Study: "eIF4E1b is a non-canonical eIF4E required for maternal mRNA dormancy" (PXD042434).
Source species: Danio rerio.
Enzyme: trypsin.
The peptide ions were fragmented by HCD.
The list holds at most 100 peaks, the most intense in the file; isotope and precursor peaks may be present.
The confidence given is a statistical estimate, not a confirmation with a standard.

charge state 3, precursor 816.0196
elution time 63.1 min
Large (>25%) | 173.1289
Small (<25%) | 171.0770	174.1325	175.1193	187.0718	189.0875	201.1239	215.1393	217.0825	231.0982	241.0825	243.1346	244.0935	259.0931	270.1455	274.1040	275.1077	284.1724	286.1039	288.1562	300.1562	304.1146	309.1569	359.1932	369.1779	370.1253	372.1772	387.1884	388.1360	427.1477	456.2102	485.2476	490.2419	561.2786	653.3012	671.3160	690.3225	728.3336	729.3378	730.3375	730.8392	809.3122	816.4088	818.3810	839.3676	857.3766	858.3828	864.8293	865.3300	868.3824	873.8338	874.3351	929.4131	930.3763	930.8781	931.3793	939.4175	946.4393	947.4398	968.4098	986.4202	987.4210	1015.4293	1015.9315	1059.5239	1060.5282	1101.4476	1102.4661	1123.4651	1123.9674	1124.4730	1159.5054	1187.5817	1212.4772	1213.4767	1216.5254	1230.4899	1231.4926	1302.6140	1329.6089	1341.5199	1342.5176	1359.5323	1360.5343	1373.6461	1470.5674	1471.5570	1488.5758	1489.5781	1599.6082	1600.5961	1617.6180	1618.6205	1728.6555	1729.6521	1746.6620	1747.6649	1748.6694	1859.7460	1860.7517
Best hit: SISEGIIEEEEEDEEGGESNHK, almost certain
Modified residues: none | Monoisotopic mass: 2445.0303 Da | Intensity explained: 72% | From protein: Protein phosphatase methylesterase 1 (ppme1, Q7ZV37) | Organism: Danio rerio | Neutral mass: 2445.037 Da | Order taken from the database: S1-I2, G5-I6, G17-E18, S19-N20, H21-K22
Peak labels:
173.1289	a2
174.1325	a2 13C
187.0718	int EG
201.1239	b2
215.1393	int IE-28
217.0825	int SE
231.0982	int EE-28
241.0825	int EE-18
243.1346	int IE
244.0935	int EGG
259.0931	int EE
270.1455	b3-18
274.1040	int SEG
275.1077	int SEG 13C
284.1724	y2
288.1562	b3
300.1562	int EGI
370.1253	int EEE-18
372.1772	int IEE
387.1884	int ISEG
388.1360	int EEE
456.2102	b5-18
485.2476	y4
653.3012	y6-18
671.3160	y6
728.3336	y7
729.3378	y7 13C
809.3122	y14^2
839.3676	y8-18
857.3766	y8
858.3828	y8 13C
864.8293	y15-18^2
865.3300	y15-18^2 13C
873.8338	y15^2
874.3351	y15^2 13C
930.3763	y16^2
930.8781	y16^2 13C
931.3793	y16^2 13C2
968.4098	y9-18
986.4202	y9
987.4210	y9 13C
1015.4293	y18^2
1015.9315	y18^2 13C
1101.4476	y10
1123.4651	y20^2
1123.9674	y20^2 13C
1124.4730	y20^2 13C2
1212.4772	y11-18
1213.4767	y11-18 13C
1230.4899	y11
1231.4926	y11 13C
1341.5199	y12-18
1342.5176	y12-18 13C
1359.5323	y12
1360.5343	y12 13C
1470.5674	y13-18
1471.5570	y13-17
1488.5758	y13
1489.5781	y13 13C
1599.6082	y14-18
1617.6180	y14
1618.6205	y14 13C
1728.6555	y15-18
1729.6521	y15-18 13C
1746.6620	y15
1747.6649	y15 13C
1748.6694	y15 13C2
1859.7460	y16
1860.7517	y16 13C
Probably co-isolated: TSDLGGYASNDEFTR (2+), giving y1 175.1193, b2 189.0875, b3 304.1146, y7 868.3824, y8 939.4175, y10 1159.5054, y11 1216.5254, y12 1329.6089